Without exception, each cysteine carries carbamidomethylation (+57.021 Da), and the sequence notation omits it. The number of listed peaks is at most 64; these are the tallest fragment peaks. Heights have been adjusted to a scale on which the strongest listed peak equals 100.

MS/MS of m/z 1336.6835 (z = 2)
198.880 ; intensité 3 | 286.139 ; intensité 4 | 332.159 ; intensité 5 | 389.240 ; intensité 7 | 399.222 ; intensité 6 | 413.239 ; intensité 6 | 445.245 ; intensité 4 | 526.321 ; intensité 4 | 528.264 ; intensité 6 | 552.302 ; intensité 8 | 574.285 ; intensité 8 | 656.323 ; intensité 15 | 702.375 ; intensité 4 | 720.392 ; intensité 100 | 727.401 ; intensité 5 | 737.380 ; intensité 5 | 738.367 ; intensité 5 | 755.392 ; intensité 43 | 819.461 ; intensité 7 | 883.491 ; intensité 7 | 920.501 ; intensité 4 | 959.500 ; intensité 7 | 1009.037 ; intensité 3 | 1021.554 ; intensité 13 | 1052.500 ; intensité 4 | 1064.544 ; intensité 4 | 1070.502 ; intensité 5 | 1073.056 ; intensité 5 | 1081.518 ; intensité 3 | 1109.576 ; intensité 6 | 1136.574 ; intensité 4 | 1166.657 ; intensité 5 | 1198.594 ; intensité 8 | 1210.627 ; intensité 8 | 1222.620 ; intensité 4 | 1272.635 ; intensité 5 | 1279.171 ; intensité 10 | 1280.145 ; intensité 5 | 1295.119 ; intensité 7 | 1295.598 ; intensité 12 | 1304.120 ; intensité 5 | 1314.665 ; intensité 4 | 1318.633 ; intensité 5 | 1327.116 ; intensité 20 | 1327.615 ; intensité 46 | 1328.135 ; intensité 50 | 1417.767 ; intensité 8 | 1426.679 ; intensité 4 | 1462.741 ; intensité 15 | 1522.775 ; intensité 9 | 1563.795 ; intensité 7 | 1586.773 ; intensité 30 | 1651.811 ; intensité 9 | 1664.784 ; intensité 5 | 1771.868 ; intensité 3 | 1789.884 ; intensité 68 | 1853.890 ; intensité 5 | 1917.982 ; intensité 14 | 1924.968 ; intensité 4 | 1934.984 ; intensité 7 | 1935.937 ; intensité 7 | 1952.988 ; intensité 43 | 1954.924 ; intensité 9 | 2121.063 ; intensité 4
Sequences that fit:
1. DLGIEQVKPETPTQDTTVPAYLEK | 0.99
Molecular formula: C118H190N28O42; Precursor mass error: -2.5 ppm; Cleavages seen: 17 of 23; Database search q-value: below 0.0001; Residues the ladder does not order: P9-E10, P12-Q14, P19-A20, L22-K24
Fragment annotation: 389.240 y3, 552.302 y4, 720.392 y6, 819.461 y7, 920.501 y8, 1021.554 y9, 1136.574 y10, 1462.741 y13, 1563.795 y14, 1789.884 y16, 1917.982 y17, 959.500 y17++, 1009.037 y18++, 1073.056 y19++, 1222.620 y22++, 1279.171 y23++, 286.139 b3, 399.222 b4, 528.264 b5, 656.323 b6, 755.392 b7, 883.491 b8, 1109.576 b10, 1210.627 b11, 1651.811 b15, 1853.890 b17, 1952.988 b18, 2121.063 b20, 702.375 y6-H2O, 1771.868 y16-H2O, 1064.544 y19-NH3++, 737.380 b7-H2O, 738.367 b7-NH3, 1934.984 b18-H2O, 1935.937 b18-NH3, 727.401 a7, 332.159 internal-PAY, 413.239 internal-LGIE, 445.245 internal-PAYL, 574.285 internal-PAYLE

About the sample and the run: Sample details: organism: Synechococcus; treatment: uninfected. Cleavage enzyme: trypsin. Tandem mass spectra were obtained on Q Exactive by means of HCD fragmentation.